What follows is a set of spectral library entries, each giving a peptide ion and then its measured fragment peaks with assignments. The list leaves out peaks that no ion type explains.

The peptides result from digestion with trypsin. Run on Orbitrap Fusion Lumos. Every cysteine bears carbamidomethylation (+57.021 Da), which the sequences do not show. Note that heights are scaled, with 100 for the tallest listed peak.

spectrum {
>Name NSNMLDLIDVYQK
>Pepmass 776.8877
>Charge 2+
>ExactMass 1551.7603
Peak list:
1. 202.082 | 100 <b2>
2. 438.233 | 73 <y3>
3. 993.527 | 67 <y8>
4. 1106.605 | 52 <y9>
5. 316.125 | 50 <b3>
6. 652.326 | 48 <y5>
7. 537.301 | 41 <y4>
8. 765.415 | 41 <y6>
9. 878.497 | 36 <y7>
10. 299.098 | 27 <b3-NH3>
11. 292.128 | 24 <YQ internal>
12. 174.087 | 24 <a2>
13. 342.200 | 23 <LDL internal>
14. 447.165 | 22 <b4>
15. 258.143 | 21 <y2-NH3>
16. 275.171 | 20 <y2>
17. 147.112 | 19 <y1>
18. 457.231 | 18 <DLID internal>
19. 257.161 | 16 <y2-H2O>
20. 1237.647 | 15 <y10>
21. 136.075 | 15 <Imm-Y>
22. 298.115 | 14 <b3-H2O>
23. 246.091 | 13 <NM internal>
24. 218.096 | 11 <NM-CO internal>
25. 288.130 | 10 <a3>
26. 129.102 | 8 <y1-H2O>
27. 328.186 | 8 <IDV internal>
28. 430.139 | 8 <b4-NH3>
29. 229.118 | 8 <LD internal>
30. 201.122 | 7 <LD-CO internal>
31. 185.055 | 7 <b2-NH3>
32. 227.174 | 7 <LI internal>
33. 378.163 | 7 <DVY internal>
34. 333.122 | 6 <SNM internal>
35. 184.071 | 6 <b2-H2O>
36. 543.220 | 6 <b5-NH3>
37. 130.086 | 6 <y1-NH3>
38. 101.071 | 5 <Imm-Q>
}
Match confidence: high, 99%

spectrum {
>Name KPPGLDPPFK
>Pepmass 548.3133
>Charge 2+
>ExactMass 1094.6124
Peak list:
1. 488.286 | 100 <y4>
2. 480.244 | 41 <PPGLD internal>
3. 870.471 | 41 <y8>
4. 967.523 | 28 <y9>
5. 608.337 | 20 <b6>
6. 129.102 | 18 <y1-H2O>
7. 383.192 | 11 <PGLD internal>
8. 391.231 | 7 <y3>
9. 226.155 | 7 <b2>
10. 590.325 | 6 <b6-H2O>
11. 147.113 | 6 <y1>
12. 120.081 | 5 <Imm-F>
13. 217.134 | 5 <PF-CO internal>
14. 171.112 | 4 <GL internal>
15. 208.144 | 4 <b2-H2O>
16. 209.128 | 3 <b2-NH3>
17. 773.426 | 3 <y7>
18. 130.086 | 3 <y1-NH3>
19. 294.181 | 2 <y2>
20. 195.113 | 2 <PP internal>
21. 470.275 | 2 <y4-H2O>
22. 342.180 | 2 <PPF internal>
23. 705.393 | 2 <b7>
24. 245.128 | 2 <PF internal>
}
Match confidence: high, 99%

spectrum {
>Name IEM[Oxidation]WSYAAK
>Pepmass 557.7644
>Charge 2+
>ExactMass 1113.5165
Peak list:
1. 725.361 | 100 <y6>
2. 808.396 | 95 <y7-CH4SO>
3. 215.138 | 90 <a2>
4. 872.393 | 76 <y7>
5. 539.280 | 64 <y5>
6. 937.435 | 59 <y8-CH4SO>
7. 1001.435 | 55 <y8>
8. 243.134 | 43 <b2>
9. 452.250 | 30 <y4>
10. 289.186 | 27 <y3>
11. 159.091 | 27 <Imm-W>
12. 147.112 | 24 <y1>
13. 218.149 | 22 <y2>
14. 129.102 | 20 <y1-H2O>
15. 136.075 | 16 <Imm-Y>
16. 130.086 | 16 <y1-NH3>
17. 525.762 | 10 <precursor-CH4SO^2>
18. 102.054 | 10 <Imm-E>
19. 390.170 | 10 <b3>
20. 322.140 | 9 <SYA internal>
}
Match confidence: high, 99%